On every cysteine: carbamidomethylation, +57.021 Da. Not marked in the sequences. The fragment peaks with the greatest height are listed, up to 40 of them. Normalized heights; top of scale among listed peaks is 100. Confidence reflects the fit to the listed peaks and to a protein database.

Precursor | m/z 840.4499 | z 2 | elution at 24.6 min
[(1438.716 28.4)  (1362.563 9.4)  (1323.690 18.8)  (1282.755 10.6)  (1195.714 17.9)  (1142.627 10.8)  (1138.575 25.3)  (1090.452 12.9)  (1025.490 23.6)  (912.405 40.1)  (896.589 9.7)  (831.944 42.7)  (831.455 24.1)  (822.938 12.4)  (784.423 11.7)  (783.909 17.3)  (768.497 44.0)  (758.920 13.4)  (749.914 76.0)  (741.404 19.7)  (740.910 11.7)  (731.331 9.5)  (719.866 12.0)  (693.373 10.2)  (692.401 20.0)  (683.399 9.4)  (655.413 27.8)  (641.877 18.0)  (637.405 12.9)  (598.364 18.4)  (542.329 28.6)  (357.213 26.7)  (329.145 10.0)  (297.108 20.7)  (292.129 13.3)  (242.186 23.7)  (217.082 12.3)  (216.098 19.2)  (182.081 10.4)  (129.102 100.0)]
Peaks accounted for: 182.081 y(1) +Y, 297.108 y(2) +D, 912.405 y(8), 1025.490 y(9) +I, 1138.575 y(10) +L, 1323.690 y(12) +GK, 1438.716 y(13) +D, 719.866 y(13)++, 783.909 y(14)++ +K, 242.186 b(2) +IK, 357.213 b(3) +D, 542.329 b(5) +GK, 655.413 b(6) +L, 768.497 b(7) +I, 896.589 b(8) +K, 1195.714 b(11) +NNA, 598.364 b(11)++, 1282.755 b(12) +S, 641.877 b(12)++, 692.401 b(13)++ +T, 749.914 b(14)++ +D, 637.405 b(6)-H2O, 683.399 b(13)-H2O++, 740.910 b(14)-H2O++, 741.404 b(14)-NH3++, 831.944 parent-NH3++, 217.082 int. TD
Shortlist:
* IKDGKLIKNNASTDY (0.99)
Elemental formula: C73H122N20O25
Calculated mass: 1678.8890 Da
Share of listed intensity explained: 71%
Bonds covered: 11 of 14
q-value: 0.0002
Protein: Large ribosomal subunit protein uL3 (RPL3, P39023)
Protein's organism: Homo sapiens
Measured neutral mass: 1678.885 Da

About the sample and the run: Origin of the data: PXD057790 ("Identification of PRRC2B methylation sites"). The specimen is from Homo sapiens. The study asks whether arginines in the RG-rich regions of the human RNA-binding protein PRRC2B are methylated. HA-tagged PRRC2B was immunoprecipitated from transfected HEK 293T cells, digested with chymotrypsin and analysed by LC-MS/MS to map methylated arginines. Anti-HA immunoprecipitation from HEK 293T cells; S-trap digestion with chymotrypsin, reduction and alkylation, Oasis HLB cleanup; nanoAcquity nanoLC on Q Exactive Plus, DDA Top10; Proteome Discoverer search for arginine methylation. The sample: strain: HEK 293T; extract: chymotrypsin digest. Digestion protease: chymotrypsin. The peptide ions were fragmented by HCD.